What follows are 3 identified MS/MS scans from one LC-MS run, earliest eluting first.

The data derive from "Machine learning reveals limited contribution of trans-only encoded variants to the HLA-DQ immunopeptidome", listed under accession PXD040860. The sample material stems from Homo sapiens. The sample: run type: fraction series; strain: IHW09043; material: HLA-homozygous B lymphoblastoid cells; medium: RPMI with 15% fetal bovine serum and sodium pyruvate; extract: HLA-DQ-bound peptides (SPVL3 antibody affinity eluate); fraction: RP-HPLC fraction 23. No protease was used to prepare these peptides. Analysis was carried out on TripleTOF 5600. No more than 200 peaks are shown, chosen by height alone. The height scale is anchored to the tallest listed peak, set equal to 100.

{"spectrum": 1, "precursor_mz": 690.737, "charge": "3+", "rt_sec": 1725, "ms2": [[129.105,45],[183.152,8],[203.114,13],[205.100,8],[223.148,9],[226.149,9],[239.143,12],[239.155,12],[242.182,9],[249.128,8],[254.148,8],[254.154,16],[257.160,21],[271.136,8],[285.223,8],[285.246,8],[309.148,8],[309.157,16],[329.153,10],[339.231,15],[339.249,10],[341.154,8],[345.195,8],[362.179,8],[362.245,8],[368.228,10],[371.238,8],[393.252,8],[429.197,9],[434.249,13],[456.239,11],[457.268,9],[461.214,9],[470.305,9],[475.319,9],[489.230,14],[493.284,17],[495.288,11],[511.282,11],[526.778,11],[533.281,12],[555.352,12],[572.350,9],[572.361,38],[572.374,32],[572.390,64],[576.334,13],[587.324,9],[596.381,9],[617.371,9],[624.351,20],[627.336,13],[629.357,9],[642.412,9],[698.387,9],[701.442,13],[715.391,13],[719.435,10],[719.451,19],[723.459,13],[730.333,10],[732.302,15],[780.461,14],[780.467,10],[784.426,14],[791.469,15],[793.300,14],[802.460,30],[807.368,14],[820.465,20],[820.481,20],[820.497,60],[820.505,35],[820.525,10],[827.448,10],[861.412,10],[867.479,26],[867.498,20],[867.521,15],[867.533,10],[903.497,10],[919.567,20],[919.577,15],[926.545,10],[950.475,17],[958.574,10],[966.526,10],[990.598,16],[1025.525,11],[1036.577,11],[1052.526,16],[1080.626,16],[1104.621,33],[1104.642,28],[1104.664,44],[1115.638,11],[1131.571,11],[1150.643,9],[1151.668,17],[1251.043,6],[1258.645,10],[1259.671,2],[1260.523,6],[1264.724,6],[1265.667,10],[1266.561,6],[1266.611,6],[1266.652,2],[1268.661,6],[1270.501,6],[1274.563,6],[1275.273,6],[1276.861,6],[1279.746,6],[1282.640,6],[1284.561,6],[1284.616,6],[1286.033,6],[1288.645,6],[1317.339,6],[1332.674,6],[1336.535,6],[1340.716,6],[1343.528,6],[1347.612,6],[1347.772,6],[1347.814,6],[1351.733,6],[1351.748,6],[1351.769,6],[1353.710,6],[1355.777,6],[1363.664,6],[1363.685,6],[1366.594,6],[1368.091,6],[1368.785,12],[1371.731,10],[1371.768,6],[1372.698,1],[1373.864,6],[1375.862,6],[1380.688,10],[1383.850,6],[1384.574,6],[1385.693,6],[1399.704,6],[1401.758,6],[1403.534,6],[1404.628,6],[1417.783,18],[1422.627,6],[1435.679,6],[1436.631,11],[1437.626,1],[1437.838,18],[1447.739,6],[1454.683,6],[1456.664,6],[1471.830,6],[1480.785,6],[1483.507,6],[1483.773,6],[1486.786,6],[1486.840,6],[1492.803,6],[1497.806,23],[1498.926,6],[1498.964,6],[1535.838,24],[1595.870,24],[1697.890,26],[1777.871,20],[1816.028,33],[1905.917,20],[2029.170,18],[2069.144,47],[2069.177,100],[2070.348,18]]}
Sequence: GPVKELVGSVGGAVTFPLKSK
Assignment confidence: 99%
Modified residues: none
Formula: C95H160N24O27
Protein: SLAM family member 7 (SLAMF7, Q9NQ25)
Protein positions: 24-44
Observed mass: 2069.189 Da
Matched peaks: 820.497 is y7, 129.105 is y1-H2O, 572.374 is y5, 802.460 is y7-H2O, 1104.642 is y11, 1595.870 is b17, 919.567 is y8, 867.498 is b9, 624.351 is b6, 719.451 is y6, 493.284 is b5-H2O, 1151.668 is b13, 254.154 is b3, 1080.626 is b12, 990.598 is y9, 780.461 is b8, 723.459 is b7, 715.391 is y15-NH3++, 701.442 is y6-H2O, 434.249 is b9++, 576.334 is b13++, 555.352 is y5-NH3, 511.282 is b5, 966.526 is b10, 958.574 is y19++, 617.371 is b14-NH3++, 596.381 is a6, 226.149 is a3, 475.319 is y4, 470.305 is internal-VKEL, 362.245 is y3, 1480.785 is b16-H2O, 1351.769 is b15, 1347.772 is y14

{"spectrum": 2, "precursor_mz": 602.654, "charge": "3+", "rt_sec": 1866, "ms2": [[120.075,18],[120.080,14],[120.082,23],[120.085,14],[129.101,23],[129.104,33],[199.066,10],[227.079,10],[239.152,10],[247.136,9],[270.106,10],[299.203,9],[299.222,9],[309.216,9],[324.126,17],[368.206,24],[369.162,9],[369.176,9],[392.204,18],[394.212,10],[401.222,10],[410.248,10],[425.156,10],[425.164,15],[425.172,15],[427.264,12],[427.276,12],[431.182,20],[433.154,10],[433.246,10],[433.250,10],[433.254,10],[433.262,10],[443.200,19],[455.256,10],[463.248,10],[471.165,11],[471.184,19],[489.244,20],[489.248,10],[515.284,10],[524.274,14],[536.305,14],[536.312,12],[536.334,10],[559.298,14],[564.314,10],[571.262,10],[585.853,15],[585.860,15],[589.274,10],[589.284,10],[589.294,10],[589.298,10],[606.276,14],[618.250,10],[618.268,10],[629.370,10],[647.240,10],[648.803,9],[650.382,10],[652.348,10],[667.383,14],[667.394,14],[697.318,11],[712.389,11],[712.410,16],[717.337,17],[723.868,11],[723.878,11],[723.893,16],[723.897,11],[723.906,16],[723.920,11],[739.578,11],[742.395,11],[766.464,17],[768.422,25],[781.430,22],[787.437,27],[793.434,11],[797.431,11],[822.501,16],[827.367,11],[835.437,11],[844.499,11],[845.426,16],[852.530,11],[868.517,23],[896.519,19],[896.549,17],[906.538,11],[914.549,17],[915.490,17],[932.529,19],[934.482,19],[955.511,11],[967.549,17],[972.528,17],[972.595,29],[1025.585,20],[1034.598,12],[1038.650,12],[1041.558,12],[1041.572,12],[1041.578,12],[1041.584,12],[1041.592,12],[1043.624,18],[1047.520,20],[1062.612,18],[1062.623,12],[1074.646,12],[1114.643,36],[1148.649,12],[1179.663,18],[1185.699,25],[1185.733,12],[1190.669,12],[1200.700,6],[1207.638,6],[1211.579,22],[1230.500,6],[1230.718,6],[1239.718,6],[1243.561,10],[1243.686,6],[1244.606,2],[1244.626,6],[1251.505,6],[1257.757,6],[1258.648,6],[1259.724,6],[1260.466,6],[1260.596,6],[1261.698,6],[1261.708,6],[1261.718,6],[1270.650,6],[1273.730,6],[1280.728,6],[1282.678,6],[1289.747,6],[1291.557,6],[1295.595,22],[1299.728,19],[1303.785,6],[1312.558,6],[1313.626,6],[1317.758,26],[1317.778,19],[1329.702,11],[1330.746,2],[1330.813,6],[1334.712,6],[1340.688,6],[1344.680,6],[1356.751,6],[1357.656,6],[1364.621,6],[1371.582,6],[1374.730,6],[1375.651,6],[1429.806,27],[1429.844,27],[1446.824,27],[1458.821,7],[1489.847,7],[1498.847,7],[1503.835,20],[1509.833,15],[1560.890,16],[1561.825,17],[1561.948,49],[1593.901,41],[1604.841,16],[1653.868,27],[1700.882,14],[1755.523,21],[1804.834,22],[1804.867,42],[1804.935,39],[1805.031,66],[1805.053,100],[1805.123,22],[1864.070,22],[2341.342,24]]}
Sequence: EDPFFVVKGEVQKAVN
Assignment confidence: 98%
Modified residues: none
Formula: C83H128N20O25
Protein: Syntaxin-6 (STX6, O43752)
Protein positions: 4-19
Observed mass: 1804.940 Da
Matched peaks: 787.437 is y7, 1446.824 is y13-H2O, 1317.758 is y12, 781.430 is y14++, 1503.835 is b13, 471.184 is b4-H2O, 1299.728 is y12-H2O, 1561.825 is y14, 324.126 is b3-H2O, 972.528 is y9, 717.337 is b6-H2O, 723.906 is y13-H2O++, 585.853 is y11++, 120.080 is immonium F, 559.298 is y5, 536.312 is y10++, 955.511 is y9-NH3, 650.382 is y12-H2O++, 618.250 is b5-H2O, 394.212 is y7++, 1375.651 is b12, 1357.656 is b12-H2O

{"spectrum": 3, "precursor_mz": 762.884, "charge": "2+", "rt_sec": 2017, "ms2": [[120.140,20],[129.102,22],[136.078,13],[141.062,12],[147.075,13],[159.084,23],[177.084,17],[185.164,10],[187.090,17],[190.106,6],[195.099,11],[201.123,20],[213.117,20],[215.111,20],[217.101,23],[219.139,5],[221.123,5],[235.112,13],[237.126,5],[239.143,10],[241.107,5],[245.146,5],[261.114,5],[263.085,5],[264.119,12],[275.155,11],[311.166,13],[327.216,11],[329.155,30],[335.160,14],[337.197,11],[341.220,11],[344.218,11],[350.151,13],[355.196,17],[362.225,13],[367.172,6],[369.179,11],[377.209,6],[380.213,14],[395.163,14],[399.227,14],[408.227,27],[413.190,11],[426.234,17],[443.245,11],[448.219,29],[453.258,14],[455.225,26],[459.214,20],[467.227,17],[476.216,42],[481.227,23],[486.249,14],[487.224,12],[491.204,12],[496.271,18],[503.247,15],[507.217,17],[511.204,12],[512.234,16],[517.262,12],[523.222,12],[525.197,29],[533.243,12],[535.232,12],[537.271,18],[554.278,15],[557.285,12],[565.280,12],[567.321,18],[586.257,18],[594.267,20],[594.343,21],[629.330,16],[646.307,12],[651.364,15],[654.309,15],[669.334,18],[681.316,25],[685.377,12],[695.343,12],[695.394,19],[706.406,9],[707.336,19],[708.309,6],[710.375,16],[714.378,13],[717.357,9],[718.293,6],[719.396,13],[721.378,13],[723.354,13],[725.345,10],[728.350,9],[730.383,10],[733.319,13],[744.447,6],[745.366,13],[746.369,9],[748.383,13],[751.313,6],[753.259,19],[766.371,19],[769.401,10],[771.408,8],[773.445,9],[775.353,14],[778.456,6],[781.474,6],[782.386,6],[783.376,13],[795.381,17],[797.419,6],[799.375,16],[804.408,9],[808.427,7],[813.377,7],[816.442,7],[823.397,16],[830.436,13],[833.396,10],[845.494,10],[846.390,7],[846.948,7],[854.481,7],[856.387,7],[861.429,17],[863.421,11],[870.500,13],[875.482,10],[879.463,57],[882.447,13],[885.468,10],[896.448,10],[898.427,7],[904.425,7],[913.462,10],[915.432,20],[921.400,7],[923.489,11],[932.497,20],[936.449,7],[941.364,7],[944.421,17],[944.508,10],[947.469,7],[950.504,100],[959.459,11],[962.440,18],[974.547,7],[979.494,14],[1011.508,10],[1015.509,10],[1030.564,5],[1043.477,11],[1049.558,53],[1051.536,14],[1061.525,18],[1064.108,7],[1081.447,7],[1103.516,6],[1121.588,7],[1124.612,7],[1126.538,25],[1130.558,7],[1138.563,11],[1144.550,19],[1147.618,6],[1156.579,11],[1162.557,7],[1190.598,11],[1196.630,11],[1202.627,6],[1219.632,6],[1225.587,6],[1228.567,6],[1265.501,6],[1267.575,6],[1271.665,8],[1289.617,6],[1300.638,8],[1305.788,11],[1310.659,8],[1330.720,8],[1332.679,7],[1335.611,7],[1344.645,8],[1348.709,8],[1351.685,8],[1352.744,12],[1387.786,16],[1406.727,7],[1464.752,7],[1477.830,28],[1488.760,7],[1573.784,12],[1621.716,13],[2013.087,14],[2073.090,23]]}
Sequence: VDNFVALATGEKGFG
Assignment confidence: 90%
Modified residues: none
Formula: C69H105N17O22
Protein: Peptidyl-prolyl cis-trans isomerase B (PPIB, P23284)
Protein positions: 73-87
Observed mass: 1523.753 Da
Matched peaks: 950.504 is y10, 879.463 is y9, 1049.558 is y11, 476.216 is b4, 329.155 is b3, 448.219 is a4, 408.227 is y4, 932.497 is y10-H2O, 215.111 is b2, 594.267 is y6, 766.371 is y8, 537.271 is y5, 467.227 is y10-NH3++, 861.429 is y9-H2O, 830.436 is b8, 748.383 is y8-H2O, 695.343 is y7, 646.307 is b6, 557.285 is b5-H2O, 1196.630 is y12, 913.462 is b9-H2O, 1310.659 is y13